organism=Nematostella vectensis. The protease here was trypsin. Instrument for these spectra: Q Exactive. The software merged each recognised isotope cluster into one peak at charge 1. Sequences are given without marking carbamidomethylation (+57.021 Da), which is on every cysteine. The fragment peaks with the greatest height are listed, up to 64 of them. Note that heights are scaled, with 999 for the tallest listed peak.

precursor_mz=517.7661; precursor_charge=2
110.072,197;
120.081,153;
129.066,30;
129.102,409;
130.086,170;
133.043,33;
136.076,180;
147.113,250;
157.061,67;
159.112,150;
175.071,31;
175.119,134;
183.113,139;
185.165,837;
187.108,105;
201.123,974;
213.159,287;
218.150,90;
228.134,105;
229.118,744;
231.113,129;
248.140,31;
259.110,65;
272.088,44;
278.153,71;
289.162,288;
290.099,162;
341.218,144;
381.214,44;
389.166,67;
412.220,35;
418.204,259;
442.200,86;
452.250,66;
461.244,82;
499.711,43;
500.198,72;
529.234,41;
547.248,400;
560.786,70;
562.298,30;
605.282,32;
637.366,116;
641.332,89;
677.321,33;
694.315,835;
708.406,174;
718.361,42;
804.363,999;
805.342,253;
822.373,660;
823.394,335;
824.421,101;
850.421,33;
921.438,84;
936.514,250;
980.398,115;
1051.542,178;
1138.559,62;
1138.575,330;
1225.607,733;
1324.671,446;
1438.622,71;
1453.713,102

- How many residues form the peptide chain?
  9 residues long.

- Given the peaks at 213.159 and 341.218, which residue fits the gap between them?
  The step is 128.059; glutamine (Q) has residue mass 128.059 and matches it.

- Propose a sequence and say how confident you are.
  LVQFEEGGR
Match confidence: secure, 99%
Other candidates: -

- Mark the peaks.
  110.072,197 ?;
120.081,153 immonium F;
129.066,30 ?;
129.102,409 ?;
130.086,170 ?;
133.043,33 ?;
136.076,180 ?;
147.113,250 ?;
157.061,67 ?;
159.112,150 ?;
175.071,31 ?;
175.119,134 y1;
183.113,139 ?;
185.165,837 a2;
187.108,105 ?;
201.123,974 ?;
213.159,287 b2;
218.150,90 ?;
228.134,105 internal VQ;
229.118,744 ?;
231.113,129 ?;
248.140,31 ?;
259.110,65 ?;
272.088,44 ?;
278.153,71 ?;
289.162,288 y3;
290.099,162 ?;
341.218,144 b3;
381.214,44 ?;
389.166,67 ?;
412.220,35 ?;
418.204,259 y4;
442.200,86 ?;
452.250,66 ?;
461.244,82 ?;
499.711,43 ?;
500.198,72 ?;
529.234,41 y5-H2O;
547.248,400 y5;
560.786,70 ?;
562.298,30 ?;
605.282,32 ?;
637.366,116 ?;
641.332,89 ?;
677.321,33 ?;
694.315,835 y6;
708.406,174 ?;
718.361,42 ?;
804.363,999 y7-H2O;
805.342,253 y7-NH3;
822.373,660 y7;
823.394,335 ?;
824.421,101 ?;
850.421,33 ?;
921.438,84 y8;
936.514,250 ?;
980.398,115 ?;
1051.542,178 ?;
1138.559,62 ?;
1138.575,330 ?;
1225.607,733 ?;
1324.671,446 ?;
1438.622,71 ?;
1453.713,102 ?